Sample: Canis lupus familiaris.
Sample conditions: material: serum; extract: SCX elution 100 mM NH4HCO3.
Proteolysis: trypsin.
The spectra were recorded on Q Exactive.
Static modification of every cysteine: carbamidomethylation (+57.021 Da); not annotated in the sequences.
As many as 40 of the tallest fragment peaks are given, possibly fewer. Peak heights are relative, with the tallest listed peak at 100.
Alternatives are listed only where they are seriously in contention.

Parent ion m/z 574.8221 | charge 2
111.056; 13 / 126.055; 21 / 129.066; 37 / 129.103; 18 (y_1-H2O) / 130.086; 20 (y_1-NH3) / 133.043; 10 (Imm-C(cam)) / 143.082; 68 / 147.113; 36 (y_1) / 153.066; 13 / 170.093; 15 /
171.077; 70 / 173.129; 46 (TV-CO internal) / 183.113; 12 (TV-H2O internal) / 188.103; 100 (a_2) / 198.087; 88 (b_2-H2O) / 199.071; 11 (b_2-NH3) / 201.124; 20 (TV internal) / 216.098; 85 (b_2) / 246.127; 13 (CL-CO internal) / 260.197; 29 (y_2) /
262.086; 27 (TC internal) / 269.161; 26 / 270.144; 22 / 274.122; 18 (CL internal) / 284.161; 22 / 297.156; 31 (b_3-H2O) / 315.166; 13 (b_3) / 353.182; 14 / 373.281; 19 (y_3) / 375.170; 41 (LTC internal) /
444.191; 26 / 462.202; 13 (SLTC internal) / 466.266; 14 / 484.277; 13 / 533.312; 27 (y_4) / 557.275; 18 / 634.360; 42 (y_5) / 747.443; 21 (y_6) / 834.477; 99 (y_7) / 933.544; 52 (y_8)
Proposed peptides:
1. NTVSLTCLIK [99%]
Neutral mass: 1147.630 Da